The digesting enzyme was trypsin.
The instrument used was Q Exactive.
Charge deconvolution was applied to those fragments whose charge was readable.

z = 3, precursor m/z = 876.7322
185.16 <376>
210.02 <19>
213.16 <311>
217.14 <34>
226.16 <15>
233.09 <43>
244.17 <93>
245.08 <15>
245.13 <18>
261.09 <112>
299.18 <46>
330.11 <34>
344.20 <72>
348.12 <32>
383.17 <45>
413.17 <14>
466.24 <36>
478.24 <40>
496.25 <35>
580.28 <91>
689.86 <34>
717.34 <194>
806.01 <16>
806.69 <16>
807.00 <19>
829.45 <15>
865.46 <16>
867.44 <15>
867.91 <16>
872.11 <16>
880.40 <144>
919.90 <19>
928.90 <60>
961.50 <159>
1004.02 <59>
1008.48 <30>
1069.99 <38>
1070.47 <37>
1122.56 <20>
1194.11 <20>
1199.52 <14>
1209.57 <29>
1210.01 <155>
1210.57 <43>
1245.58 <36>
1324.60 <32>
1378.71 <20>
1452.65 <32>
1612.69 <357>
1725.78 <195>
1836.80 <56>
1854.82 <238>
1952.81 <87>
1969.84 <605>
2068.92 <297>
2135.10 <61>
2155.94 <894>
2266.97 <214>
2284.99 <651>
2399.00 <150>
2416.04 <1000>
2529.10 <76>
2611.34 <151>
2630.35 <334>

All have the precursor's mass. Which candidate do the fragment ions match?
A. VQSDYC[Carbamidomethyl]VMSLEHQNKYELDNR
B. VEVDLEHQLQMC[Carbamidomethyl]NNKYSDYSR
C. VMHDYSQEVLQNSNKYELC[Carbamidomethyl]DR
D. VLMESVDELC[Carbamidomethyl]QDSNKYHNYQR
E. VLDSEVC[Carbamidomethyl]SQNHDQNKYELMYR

It's D: VLMESVDELC[Carbamidomethyl]QDSNKYHNYQR.

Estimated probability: 99%
Peaks accounted for: 466.24: y3 +YQR, 580.28: y4 +N, 717.34: y5 +H, 880.40: y6 +Y, 1008.48: y7 +K, 1209.57: y9 +SN, 1324.60: y10 +D, 1452.65: y11 +Q, 1612.69: y12 +C[Carbamidomethyl], 1725.78: y13 +L, 1854.82: y14 +E, 1969.84: y15 +D, 2068.92: y16 +V, 2155.94: y17 +S, 2284.99: y18 +E, 2416.04: y19 +M, 806.01: y19(3+), 2529.10: y20 +L, 213.16: b2 +VL, 344.20: b3 +M, 1836.80: y14-18, 1952.81: y15-17, 2266.97: y18-18, 2399.00: y19-17, 1199.52: y19-18(2+), 185.16: a2, 217.14: internal LM-28, 233.09: internal ME-28, 245.08: internal DE, 245.13: internal LM, 261.09: internal ME, 330.11: internal MES-18, 348.12: internal MES, 1210.57: y9+i